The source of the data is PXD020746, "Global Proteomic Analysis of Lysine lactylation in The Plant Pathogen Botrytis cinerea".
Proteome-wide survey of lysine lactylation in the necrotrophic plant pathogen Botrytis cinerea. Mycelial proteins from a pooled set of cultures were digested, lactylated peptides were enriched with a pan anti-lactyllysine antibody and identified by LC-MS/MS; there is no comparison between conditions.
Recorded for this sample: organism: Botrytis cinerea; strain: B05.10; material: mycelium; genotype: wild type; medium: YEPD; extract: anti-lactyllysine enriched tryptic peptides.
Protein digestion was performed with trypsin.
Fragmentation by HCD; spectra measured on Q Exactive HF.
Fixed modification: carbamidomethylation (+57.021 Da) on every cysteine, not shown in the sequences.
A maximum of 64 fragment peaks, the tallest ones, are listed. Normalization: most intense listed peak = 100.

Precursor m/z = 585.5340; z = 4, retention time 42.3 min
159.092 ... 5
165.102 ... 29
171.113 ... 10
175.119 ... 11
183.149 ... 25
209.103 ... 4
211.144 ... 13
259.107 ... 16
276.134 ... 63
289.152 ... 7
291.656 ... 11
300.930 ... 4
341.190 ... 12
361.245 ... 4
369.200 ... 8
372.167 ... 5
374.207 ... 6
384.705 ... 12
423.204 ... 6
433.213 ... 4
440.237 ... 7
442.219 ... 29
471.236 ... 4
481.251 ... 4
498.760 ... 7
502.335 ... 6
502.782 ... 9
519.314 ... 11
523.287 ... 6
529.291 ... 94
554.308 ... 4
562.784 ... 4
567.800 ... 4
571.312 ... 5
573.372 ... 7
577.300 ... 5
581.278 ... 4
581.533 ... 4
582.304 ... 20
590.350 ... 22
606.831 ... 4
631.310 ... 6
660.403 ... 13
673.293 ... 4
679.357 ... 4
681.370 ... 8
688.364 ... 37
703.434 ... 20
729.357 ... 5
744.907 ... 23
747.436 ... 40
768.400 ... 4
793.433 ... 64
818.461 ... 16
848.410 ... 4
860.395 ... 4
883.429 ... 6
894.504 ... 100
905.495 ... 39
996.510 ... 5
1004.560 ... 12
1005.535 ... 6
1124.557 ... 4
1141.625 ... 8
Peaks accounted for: 175.119 is y1, 369.200 is y3, 440.237 is y4, 577.300 is y5, 289.152 is y5(2+), 848.410 is y8, 481.251 is y9(2+), 1124.557 is y10, 562.784 is y10(2+), 631.310 is y11(2+), 729.357 is b6, 860.395 is b7, 581.278 is prec-NH3(4+), 159.092 is immonium W, 581.533 is prec-NH3(4+)+i
Top hit: KAEWDVMFAHYLGVDHAGHR (prob. 0.90)
Chemical formula: C106H151N31O28S; Monoisotopic mass: 2338.1066 Da; Backbone bonds with an ion: 10 of 19; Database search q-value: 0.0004; Residues the ladder does not order: K1-V6, F8-A9, G13-D15, G18-H19